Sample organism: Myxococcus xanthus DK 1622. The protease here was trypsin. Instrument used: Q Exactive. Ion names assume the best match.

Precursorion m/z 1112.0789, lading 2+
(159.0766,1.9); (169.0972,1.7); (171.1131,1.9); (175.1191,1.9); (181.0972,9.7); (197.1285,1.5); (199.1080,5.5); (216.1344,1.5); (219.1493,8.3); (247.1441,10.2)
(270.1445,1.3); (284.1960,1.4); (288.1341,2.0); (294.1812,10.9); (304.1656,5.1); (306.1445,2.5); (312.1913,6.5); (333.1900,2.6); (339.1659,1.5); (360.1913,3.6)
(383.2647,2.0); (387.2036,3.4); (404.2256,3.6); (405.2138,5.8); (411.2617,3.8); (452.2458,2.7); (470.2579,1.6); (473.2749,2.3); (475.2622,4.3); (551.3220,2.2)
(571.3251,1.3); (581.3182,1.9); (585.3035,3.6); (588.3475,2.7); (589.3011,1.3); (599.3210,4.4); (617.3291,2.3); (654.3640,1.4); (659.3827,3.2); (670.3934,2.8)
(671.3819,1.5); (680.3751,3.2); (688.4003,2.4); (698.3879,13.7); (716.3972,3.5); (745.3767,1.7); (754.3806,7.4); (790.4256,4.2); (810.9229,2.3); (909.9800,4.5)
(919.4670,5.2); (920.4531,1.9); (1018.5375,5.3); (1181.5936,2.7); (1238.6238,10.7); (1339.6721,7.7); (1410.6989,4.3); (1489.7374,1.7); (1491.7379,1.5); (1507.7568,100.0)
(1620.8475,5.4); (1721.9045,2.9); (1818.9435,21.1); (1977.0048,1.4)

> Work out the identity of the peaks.
175.1191 y1 +R; 333.1900 y3 +GT; 404.2256 y4 +A; 475.2622 y5 +A; 588.3475 y6 +L; 659.3827 y7 +A; 790.4256 y8 +M; 919.4670 y9 +E; 1018.5375 y10 +V; 1181.5936 y11 +Y; 1238.6238 y12 +G; 1339.6721 y13 +T; 1410.6989 y14 +A; 1507.7568 y15 +P; 754.3806 y15++; 1620.8475 y16 +L; 810.9229 y16++; 1721.9045 y17 +T; 1818.9435 y18 +P; 909.9800 y18++; 1977.0048 y20 +GT; 247.1441 b2 +VF; 304.1656 b3 +G; 405.2138 b4 +T; 716.3972 b7 +PTL; 571.3251 y6-NH3; 1489.7374 y15-H2O; 745.3767 y15-H2O++; 387.2036 b4-H2O; 585.3035 b6-H2O; 698.3879 b7-H2O; 219.1493 a2; 688.4003 a7; 159.0766 GT internal; 169.0972 PA internal; 171.1131 TP-CO internal; 181.0972 TP-H2O internal; 199.1080 TP internal; 270.1445 PAT internal; 288.1341 FGT-H2O internal; 294.1812 PTL-H2O internal; 306.1445 FGT internal; 312.1913 PTL internal; 589.3011 PATGYV internal

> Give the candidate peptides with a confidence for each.
VFGTPTLPATGYVEMALAAGTR (confidence 99%)

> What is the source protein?
Non-ribosomal peptide synthase/polyketide synthase (MXAN_4299, Q1D4E9), residues 2079 to 2100.

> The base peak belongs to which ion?
m/z: 1507.7568 | Ion: y15 | Description: the last 15 residues (PATGYVEMALAAGTR), charge 1+

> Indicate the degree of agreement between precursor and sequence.
The expected m/z is 1112.0775, making the error +1.2 ppm.